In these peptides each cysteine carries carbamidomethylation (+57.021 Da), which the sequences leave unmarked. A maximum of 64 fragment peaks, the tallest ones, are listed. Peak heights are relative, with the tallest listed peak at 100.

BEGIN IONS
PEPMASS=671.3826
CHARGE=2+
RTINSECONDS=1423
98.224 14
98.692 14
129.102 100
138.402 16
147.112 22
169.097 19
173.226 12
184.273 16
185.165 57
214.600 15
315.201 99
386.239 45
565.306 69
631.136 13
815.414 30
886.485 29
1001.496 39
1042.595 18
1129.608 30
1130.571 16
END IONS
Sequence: VIKDCGGLIAPAK (high)
Mods: only the fixed ones | Molecular formula: C59H104N16O17S | Theoretical neutral mass: 1340.7486 Da | Error: +1.5 ppm | Intensity explained: 76% | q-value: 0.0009 | Protein: Oxidoreductase molybdopterin-binding domain-containing protein (ASPBRDRAFT_173972, A0A1L9UNY7) | Taxon: Aspergillus brasiliensis | Observed mass: 1340.751 Da | Order taken from the database: V1-I2, C5-I9, P11-A12
Fragment matches:
* 129.102 = y1-H2O
* 147.112 = y1
* 169.097 = internal AP
* 185.165 = a2
* 315.201 = y3
* 386.239 = y4
* 565.306 = y11^2
* 886.485 = y9
* 1001.496 = y10
* 1129.608 = y11

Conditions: The material is from Aspergillus brasiliensis CBS 101740. Digestion enzyme: trypsin. The mass spectrometer used for acquisition was Q Exactive HF.